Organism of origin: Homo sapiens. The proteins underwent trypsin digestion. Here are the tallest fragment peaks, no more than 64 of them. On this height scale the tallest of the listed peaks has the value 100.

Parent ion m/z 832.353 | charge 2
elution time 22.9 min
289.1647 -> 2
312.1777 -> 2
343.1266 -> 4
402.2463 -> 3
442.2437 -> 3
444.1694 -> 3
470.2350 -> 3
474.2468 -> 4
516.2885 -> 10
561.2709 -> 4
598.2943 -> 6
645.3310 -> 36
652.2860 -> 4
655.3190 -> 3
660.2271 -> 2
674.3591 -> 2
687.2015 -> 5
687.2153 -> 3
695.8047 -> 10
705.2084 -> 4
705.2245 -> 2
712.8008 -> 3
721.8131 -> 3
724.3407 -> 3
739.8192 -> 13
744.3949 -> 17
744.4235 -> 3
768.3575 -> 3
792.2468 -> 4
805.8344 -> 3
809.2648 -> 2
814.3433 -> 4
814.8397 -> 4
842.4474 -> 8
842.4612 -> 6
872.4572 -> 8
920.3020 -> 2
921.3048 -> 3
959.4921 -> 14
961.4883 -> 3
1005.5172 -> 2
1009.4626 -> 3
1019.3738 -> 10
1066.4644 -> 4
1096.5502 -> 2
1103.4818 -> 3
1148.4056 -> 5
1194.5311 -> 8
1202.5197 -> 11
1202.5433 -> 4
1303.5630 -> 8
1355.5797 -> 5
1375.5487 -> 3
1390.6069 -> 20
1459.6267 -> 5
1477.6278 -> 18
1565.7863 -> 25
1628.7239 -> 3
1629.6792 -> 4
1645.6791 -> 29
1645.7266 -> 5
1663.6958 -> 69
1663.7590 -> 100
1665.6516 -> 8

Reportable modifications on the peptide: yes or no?
Yes, the peptide bears phosphorylation on Y6.

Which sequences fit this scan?
DASSTY(+79.97)SQVENLNR [99%]

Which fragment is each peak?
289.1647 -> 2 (y2)
312.1777 -> 2 (unassigned)
343.1266 -> 4 (b4-H2O)
402.2463 -> 3 (y3)
442.2437 -> 3 (unassigned)
444.1694 -> 3 (b5-H2O)
470.2350 -> 3 (unassigned)
474.2468 -> 4 (unassigned)
516.2885 -> 10 (y4)
561.2709 -> 4 (unassigned)
598.2943 -> 6 (unassigned)
645.3310 -> 36 (y5)
652.2860 -> 4 (y10^2+)
655.3190 -> 3 (unassigned)
660.2271 -> 2 (unassigned)
674.3591 -> 2 (unassigned)
687.2015 -> 5 (b6-H2O)
687.2153 -> 3 (unassigned)
695.8047 -> 10 (y11^2+)
705.2084 -> 4 (b6)
705.2245 -> 2 (unassigned)
712.8008 -> 3 (unassigned)
721.8131 -> 3 (unassigned)
724.3407 -> 3 (unassigned)
739.8192 -> 13 (unassigned)
744.3949 -> 17 (y6)
744.4235 -> 3 (unassigned)
768.3575 -> 3 (unassigned)
792.2468 -> 4 (b7)
805.8344 -> 3 (unassigned)
809.2648 -> 2 (unassigned)
814.3433 -> 4 (unassigned)
814.8397 -> 4 (unassigned)
842.4474 -> 8 (unassigned)
842.4612 -> 6 (unassigned)
872.4572 -> 8 (y7)
920.3020 -> 2 (b8)
921.3048 -> 3 (unassigned)
959.4921 -> 14 (y8)
961.4883 -> 3 (unassigned)
1005.5172 -> 2 (unassigned)
1009.4626 -> 3 (unassigned)
1019.3738 -> 10 (b9)
1066.4644 -> 4 (unassigned)
1096.5502 -> 2 (unassigned)
1103.4818 -> 3 (unassigned)
1148.4056 -> 5 (b10)
1194.5311 -> 8 (unassigned)
1202.5197 -> 11 (y9)
1202.5433 -> 4 (unassigned)
1303.5630 -> 8 (y10)
1355.5797 -> 5 (unassigned)
1375.5487 -> 3 (b12)
1390.6069 -> 20 (y11)
1459.6267 -> 5 (y12-H2O)
1477.6278 -> 18 (y12)
1565.7863 -> 25 (unassigned)
1628.7239 -> 3 (unassigned)
1629.6792 -> 4 (unassigned)
1645.6791 -> 29 (unassigned)
1645.7266 -> 5 (unassigned)
1663.6958 -> 69 (parent)
1663.7590 -> 100 (unassigned)
1665.6516 -> 8 (unassigned)

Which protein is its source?
Leucine-rich repeat and WD repeat-containing protein 1 (LRWD1, Q9UFC0), residues 126 to 139.

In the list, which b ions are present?
b6, b7, b8, b9, b10 and b12.

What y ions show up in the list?
y2, y3, y4, y5, y6, y7, y8, y9, y10, y11 and y12.